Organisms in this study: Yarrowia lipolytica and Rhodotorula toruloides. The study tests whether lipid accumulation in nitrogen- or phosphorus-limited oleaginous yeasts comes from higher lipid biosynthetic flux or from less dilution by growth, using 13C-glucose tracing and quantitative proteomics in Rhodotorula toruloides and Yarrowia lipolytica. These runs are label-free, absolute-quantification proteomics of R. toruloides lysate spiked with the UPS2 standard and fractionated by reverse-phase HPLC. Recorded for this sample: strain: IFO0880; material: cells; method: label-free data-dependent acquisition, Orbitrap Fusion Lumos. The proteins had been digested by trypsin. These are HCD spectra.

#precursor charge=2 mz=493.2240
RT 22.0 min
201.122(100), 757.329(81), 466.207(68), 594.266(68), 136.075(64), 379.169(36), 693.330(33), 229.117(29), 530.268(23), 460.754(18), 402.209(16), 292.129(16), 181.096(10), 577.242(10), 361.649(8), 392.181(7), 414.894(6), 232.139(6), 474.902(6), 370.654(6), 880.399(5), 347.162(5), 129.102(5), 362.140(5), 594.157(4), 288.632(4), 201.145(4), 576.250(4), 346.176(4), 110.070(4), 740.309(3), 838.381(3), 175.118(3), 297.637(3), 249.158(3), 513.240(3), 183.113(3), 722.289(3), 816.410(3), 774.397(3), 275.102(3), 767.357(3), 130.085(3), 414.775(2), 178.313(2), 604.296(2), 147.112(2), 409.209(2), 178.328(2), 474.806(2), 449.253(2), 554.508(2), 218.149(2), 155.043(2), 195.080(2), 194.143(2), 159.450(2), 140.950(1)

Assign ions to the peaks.
136.08 immonium Y; 175.12 y1; 201.12 a2; 229.12 b2; 232.14 y2; 288.63 y5-H2O^2; 292.13 int(YQ); 297.64 y5^2; 370.65 y6-NH3^2; 392.18 b3; 402.21 y4-CH4SO; 466.21 y4; 530.27 y5-CH4SO; 576.25 y5-H2O; 577.24 y5-NH3; 594.27 y5; 693.33 y6-CH4SO; 740.31 y6-NH3; 757.33 y6

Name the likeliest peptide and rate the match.
- DLYQSM(+15.99)GR [99%]

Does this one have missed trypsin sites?
None.

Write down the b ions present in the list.
b2 and b3.

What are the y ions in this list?
y1, y2, y4, y5 and y6.

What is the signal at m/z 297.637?
At m/z 297.637: y5^2, corresponding to the last 5 residues (QSMGR), charge 2+.